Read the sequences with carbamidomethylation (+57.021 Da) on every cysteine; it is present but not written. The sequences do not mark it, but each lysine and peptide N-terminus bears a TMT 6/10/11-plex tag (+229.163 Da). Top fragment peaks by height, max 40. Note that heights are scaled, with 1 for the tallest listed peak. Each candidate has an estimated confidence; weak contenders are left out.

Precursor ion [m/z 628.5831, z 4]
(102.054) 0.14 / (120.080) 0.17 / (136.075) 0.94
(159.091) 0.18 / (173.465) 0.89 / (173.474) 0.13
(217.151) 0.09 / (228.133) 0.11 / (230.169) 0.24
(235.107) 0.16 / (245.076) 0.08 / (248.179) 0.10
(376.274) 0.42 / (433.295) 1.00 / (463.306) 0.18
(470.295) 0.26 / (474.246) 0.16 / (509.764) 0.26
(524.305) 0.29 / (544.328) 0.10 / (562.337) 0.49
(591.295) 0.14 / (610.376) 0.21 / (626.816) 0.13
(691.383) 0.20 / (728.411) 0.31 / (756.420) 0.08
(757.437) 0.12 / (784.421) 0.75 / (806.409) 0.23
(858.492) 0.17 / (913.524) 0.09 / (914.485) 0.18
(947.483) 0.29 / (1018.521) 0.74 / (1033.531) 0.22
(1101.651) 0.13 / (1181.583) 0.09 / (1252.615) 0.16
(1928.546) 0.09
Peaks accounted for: 376.274 [y1], 433.295 [y2], 217.151 [y2++], 562.337 [y3], 691.383 [y4], 806.409 [y5], 1033.531 [y8], 524.305 [b2], 784.421 [b4], 947.483 [b5], 1018.521 [b6], 1181.583 [b7], 1252.615 [b8], 544.328 [y3-H2O], 756.420 [a4], 228.133 [internal LGG], 235.107 [internal YA], 245.076 [internal DE], 102.054 [imm E], 120.080 [imm F], 136.075 [imm Y], 230.169 [cleaved tag]
Rank 1: FFPYYAYAILGGLDEEGK
Match confidence: 0.99
Other possibilities: n/a
Elemental formula: C116[13C]8H177N21[15N]2O32 | Calculated mass: 2510.3139 Da | Mass error: -4.2 ppm | Explained intensity: 65% | From protein: Putative proteasome protein (CTHT_0010260, G0S0J7) | Location: 142-159 | Protein's organism: Chaetomium thermophilum | Residues the ladder does not order: F1-F2, P3-Y4, G11-L13
Apparently also in the isolation window: GVLNDWITFFSK, charge 3, m/z 629.02; its peaks: 463.306 [y2], 610.376 [y3], 728.411 [b5], 757.437 [y4], 858.492 [y5], 914.485 [b6]

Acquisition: Sample species: Thermochaetoides thermophila. Mycelium ground in liquid nitrogen, phenol extraction, trypsin digestion, TMT-10plex labelling, high-pH reversed-phase fractionation; HILIC glycopeptide enrichment with PNGase F deglycosylation; nanoLC-MS/MS data-dependent acquisition on Orbitrap. The sample: strain: CGMCC 3.17990; material: mycelium; medium: CCM medium; time: 3 days growth; temperature: 30, 50 and 55 °C mixed in one TMT set; fraction: 14. Proteolysis: trypsin. Instrument: Q Exactive Plus; fragmentation: HCD.